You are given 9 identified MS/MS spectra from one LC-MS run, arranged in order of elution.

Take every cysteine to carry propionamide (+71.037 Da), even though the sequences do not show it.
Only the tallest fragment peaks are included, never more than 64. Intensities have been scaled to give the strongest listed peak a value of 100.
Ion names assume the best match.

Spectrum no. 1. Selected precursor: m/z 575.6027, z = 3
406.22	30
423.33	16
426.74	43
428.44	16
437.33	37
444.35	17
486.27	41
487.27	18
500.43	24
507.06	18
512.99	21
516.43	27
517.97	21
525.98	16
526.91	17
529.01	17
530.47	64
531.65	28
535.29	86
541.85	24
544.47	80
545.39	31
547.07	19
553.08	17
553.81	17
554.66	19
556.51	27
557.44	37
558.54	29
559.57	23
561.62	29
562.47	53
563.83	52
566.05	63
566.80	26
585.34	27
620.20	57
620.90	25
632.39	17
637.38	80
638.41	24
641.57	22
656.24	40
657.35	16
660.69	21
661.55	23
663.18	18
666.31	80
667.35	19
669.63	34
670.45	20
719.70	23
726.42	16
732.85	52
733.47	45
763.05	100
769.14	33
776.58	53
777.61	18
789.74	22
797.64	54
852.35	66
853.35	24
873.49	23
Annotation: 406.22 y4, 486.27 b5, 507.06 y9²⁺, 535.29 y10²⁺, 585.34 b6, 620.20 y12²⁺, 637.38 y6, 638.41 y6 iso1, 656.24 b7, 657.35 b7 iso1, 669.63 y13²⁺, 726.42 y14²⁺
Proposed peptides:
#1 TGDIVVAGNNFGCGSSR (99%)
Precursor neutral mass: 1723.786 Da

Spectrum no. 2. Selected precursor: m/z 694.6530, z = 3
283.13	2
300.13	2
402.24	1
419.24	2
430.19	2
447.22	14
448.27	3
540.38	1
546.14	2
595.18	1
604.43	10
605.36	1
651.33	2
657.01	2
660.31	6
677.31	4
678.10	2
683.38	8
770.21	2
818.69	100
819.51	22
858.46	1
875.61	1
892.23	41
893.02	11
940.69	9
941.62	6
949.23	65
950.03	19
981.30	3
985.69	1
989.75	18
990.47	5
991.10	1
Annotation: 300.13 b3, 447.22 b4, 448.27 b4 iso1, 604.43 y10²⁺, 657.01 y17³⁺, 770.21 y13²⁺, 818.69 y14²⁺, 892.23 y15²⁺, 949.23 y16²⁺
Proposed peptides:
#1 NANFPYPAPPKETDDYDK (90%)
Precursor neutral mass: 2080.937 Da

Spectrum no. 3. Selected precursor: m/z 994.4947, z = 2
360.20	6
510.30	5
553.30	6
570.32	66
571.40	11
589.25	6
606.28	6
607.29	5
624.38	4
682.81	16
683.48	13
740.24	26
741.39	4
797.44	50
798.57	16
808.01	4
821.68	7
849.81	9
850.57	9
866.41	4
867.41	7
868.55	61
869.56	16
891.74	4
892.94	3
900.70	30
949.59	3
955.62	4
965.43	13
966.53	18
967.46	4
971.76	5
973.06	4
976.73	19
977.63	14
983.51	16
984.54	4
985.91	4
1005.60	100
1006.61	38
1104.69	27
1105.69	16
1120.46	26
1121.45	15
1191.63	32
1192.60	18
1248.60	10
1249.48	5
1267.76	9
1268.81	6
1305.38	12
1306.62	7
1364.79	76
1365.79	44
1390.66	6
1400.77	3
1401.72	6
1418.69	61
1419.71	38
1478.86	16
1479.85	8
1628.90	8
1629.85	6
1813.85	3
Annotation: 360.20 y3, 510.30 b5, 553.30 y5-NH3, 570.32 y5, 571.40 y5 iso1, 606.28 b6-H2O, 624.38 b6, 682.81 y13²⁺, 683.48 y6, 740.24 y14²⁺, 797.44 y8, 798.57 y8 iso1, 821.68 y15²⁺, 849.81 y16²⁺, 866.41 b8-H2O, 867.41 b8-NH3, 868.55 y9, 869.56 y9 iso1, 900.70 y17²⁺, 965.43 b9-H2O, 983.51 b9, 984.54 b9 iso1, 1005.60 y10, 1006.61 y10 iso1, 1104.69 y11, 1105.69 y11 iso1, 1120.46 b10, 1121.45 b10 iso1, 1191.63 b11, 1192.60 b11 iso1, 1248.60 b12, 1249.48 b12 iso1, 1267.76 y12, 1268.81 y12 iso1, 1364.79 y13, 1365.79 y13 iso1, 1390.66 a14, 1400.77 b14-H2O, 1401.72 b14-NH3, 1418.69 b14, 1419.71 b14 iso1, 1478.86 y14, 1479.85 y14 iso1, 1628.90 b16, 1629.85 b16 iso1, 1813.85 b18
Proposed peptides:
#1 GMTGYNPYVHAGGIPLGQR (99%)
Precursor neutral mass: 1986.975 Da

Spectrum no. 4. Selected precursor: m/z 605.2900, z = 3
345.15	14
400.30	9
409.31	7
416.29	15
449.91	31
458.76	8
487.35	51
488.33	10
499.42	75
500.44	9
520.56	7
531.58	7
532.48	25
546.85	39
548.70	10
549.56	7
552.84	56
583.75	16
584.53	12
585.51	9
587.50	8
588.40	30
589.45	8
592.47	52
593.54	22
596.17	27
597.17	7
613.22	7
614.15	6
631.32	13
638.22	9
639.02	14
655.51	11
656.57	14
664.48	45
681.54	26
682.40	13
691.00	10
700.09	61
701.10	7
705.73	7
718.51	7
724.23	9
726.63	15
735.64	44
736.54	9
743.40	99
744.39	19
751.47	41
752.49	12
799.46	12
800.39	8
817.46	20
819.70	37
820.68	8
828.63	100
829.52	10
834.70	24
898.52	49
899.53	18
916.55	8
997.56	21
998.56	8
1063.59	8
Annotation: 345.15 b3, 400.30 b8-H2O²⁺, 409.31 b8²⁺, 416.29 b4, 449.91 b9-H2O²⁺ or y7²⁺, 458.76 b9²⁺, 487.35 y4, 488.33 y4 iso1, 499.42 y8²⁺, 532.48 b10²⁺, 588.40 y5, 589.45 y5 iso1, 592.47 y10²⁺, 631.32 b6, 655.51 b12-H2O²⁺, 656.57 y11²⁺, 664.48 b12²⁺, 700.09 y12²⁺, 718.51 b7, 726.63 y13-H2O²⁺, 735.64 y13²⁺, 751.47 y6, 752.49 y6 iso1, 799.46 b8-H2O, 817.46 b8, 828.63 y14²⁺, 834.70 b15²⁺, 898.52 y7, 899.53 y7 iso1, 916.55 b9, 997.56 y8, 998.56 y8 iso1, 1063.59 b10
Proposed peptides:
#1 SAWASQSVVM[Oxidation]YTPGWK (99%)
Precursor neutral mass: 1812.848 Da

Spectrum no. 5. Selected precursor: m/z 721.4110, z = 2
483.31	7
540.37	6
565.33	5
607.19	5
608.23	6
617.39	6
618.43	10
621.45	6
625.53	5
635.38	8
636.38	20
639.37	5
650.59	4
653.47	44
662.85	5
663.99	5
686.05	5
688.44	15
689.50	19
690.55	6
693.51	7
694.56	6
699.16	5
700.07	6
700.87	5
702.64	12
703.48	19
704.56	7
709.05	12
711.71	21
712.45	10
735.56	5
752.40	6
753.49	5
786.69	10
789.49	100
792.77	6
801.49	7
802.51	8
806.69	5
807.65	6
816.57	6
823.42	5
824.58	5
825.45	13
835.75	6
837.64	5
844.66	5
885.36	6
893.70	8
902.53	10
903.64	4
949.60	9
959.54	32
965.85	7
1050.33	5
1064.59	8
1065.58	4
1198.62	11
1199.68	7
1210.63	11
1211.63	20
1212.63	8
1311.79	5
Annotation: 483.31 b5, 540.37 b6, 635.38 b7-H2O, 636.38 b7-NH3 or y12²⁺, 653.47 b7, 712.45 precursor-H2O²⁺, 789.49 y7, 902.53 y8, 903.64 y8 iso1, 959.54 y9
Proposed peptides:
#1 VAQALGLPPSVFSR (90%)
Precursor neutral mass: 1440.807 Da

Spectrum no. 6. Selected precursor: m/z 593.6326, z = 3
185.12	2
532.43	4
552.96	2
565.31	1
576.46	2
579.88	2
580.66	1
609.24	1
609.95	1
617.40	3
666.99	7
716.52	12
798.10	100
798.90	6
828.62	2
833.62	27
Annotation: 185.12 b2, 532.43 y13³⁺, 666.99 y11²⁺, 716.52 y12²⁺, 798.10 y13²⁺, 833.62 y14²⁺
Proposed peptides:
#1 IAYVDLSSTFDKYEK (90%)
Precursor neutral mass: 1777.876 Da

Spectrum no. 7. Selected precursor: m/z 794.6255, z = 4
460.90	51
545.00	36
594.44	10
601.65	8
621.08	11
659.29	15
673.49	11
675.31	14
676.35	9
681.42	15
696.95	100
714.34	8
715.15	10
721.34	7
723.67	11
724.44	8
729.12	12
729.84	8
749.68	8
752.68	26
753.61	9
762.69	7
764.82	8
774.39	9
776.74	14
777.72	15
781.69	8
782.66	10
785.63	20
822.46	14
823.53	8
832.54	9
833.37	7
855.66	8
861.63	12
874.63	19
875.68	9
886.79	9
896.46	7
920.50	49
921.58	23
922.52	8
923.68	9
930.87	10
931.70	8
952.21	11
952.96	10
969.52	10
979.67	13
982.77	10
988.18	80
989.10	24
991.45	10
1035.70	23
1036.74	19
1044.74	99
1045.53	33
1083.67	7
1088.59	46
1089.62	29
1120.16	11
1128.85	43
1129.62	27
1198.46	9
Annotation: 460.90 y9²⁺, 545.00 y11²⁺, 594.44 y5, 681.42 y6, 715.15 y14²⁺, 874.63 b15²⁺, 920.50 y9, 921.58 y9 iso1, 930.87 b16²⁺, 988.18 b17²⁺, 991.45 y10, 1035.70 b18-H2O²⁺, 1044.74 b18²⁺, 1088.59 y11, 1089.62 y11 iso1, 1128.85 b20²⁺
Proposed peptides:
#1 M[Oxidation]QDTGFYSGPEQKDFLNLPAPAASGQSFR (90%)
Precursor neutral mass: 3174.473 Da

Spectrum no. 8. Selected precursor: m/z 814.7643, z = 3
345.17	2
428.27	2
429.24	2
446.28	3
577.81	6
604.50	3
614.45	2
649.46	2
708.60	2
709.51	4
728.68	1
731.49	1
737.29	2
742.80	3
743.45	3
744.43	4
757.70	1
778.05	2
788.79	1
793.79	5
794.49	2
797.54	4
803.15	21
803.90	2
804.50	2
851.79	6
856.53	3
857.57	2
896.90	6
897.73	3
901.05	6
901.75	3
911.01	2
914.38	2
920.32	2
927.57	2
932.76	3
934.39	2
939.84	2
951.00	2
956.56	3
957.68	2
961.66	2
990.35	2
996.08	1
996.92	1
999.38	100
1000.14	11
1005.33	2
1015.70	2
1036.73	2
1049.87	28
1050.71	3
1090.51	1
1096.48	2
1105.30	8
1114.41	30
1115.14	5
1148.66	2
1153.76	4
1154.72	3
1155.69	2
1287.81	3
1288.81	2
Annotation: 345.17 b3, 446.28 b4, 709.51 y14²⁺, 778.05 y15²⁺, 804.50 y7, 851.79 y16²⁺, 901.05 y17²⁺, 999.38 y19²⁺, 1005.33 b20²⁺, 1049.87 y20²⁺, 1105.30 y21-H2O²⁺, 1114.41 y21²⁺, 1148.66 b22²⁺
Proposed peptides:
#1 TNETPVVFHPIGAFGASLGLWTK (99%)
Precursor neutral mass: 2441.271 Da

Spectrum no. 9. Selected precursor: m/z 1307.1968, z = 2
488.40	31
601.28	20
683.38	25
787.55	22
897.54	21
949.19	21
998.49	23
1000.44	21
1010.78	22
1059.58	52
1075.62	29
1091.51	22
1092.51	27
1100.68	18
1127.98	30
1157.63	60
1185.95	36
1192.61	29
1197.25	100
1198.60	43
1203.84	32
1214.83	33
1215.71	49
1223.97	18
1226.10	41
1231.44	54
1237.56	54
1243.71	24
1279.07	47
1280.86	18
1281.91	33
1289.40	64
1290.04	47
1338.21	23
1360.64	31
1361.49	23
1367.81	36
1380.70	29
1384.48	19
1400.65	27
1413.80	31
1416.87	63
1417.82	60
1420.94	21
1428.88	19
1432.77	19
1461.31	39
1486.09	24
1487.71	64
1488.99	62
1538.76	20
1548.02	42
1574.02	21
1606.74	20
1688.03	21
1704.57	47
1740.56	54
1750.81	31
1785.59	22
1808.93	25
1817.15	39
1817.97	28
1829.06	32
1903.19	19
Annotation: 488.40 y4, 601.28 y5, 787.55 y7, 1100.68 y10, 1157.63 y11, 1185.95 y23²⁺, 1214.83 y12, 1416.87 y14, 1417.82 y14 iso1, 1487.71 y15, 1808.93 b19-H2O, 1817.15 y18, 1817.97 y18 iso1
Proposed peptides:
#1 AGDEVVLLDDVATTGGSLIDAIEVLK (90%)
Precursor neutral mass: 2612.379 Da

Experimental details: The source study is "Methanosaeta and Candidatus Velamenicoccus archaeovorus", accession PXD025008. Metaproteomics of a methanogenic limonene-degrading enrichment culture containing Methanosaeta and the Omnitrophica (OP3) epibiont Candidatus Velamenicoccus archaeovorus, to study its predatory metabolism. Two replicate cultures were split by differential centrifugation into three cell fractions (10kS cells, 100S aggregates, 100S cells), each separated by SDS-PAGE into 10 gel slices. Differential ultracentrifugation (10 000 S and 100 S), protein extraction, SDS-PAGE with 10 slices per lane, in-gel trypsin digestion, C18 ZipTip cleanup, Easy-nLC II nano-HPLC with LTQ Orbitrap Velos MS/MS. Sample conditions: run type: fraction series; organism: Methanosaeta and Candidatus Velamenicoccus archaeovorus (enrichment culture); material: cells; medium: methanogenic medium with limonene as carbon source; fraction: gel slice 10. Proteolysis was carried out with trypsin. How were the spectra acquired? On LTQ Orbitrap Velos, using CID. Low-resolution MS/MS; allow 0.5 m/z on fragment masses.